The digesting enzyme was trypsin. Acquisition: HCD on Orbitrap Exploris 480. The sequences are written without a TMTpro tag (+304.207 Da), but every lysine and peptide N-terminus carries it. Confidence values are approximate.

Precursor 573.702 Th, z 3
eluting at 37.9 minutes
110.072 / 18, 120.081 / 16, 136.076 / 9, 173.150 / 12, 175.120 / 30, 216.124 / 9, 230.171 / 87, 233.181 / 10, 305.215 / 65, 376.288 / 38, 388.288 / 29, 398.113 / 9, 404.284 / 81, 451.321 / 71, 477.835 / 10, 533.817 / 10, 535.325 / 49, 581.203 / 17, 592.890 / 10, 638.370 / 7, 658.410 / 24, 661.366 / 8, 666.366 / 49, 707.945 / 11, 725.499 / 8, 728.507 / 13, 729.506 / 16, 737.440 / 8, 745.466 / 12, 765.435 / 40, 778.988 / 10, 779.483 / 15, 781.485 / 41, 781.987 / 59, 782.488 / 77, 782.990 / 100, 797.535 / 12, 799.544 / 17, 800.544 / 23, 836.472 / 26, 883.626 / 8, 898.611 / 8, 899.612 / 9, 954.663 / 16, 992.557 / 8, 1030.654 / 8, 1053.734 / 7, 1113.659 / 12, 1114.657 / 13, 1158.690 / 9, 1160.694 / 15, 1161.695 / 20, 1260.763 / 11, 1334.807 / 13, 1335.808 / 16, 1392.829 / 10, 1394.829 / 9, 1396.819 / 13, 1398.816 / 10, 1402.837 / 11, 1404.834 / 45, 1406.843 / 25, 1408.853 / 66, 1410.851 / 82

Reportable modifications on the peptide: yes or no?
No modifications to list.

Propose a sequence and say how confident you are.
VMMVAKK
How sure: very high, 99%

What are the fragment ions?
305.215 (whole tag), 376.288 (a(1)), 404.284 (b(1)), 451.321 (y(1)), 477.835 (y(3) 2+), 535.325 (b(2)), 592.890 (y(5) 2+), 638.370 (a(3)), 658.410 (y(6) 2+), 666.366 (b(3)), 737.440 (a(4)), 765.435 (b(4)), 836.472 (b(5)), 883.626 (y(2)), 954.663 (y(3)), 1053.734 (y(4))

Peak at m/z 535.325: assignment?
The signal at m/z 535.325 corresponds to b(2), namely the first 2 residues (VM), charge 1+.

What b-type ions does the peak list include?
b1, b2, b3, b4 and b5.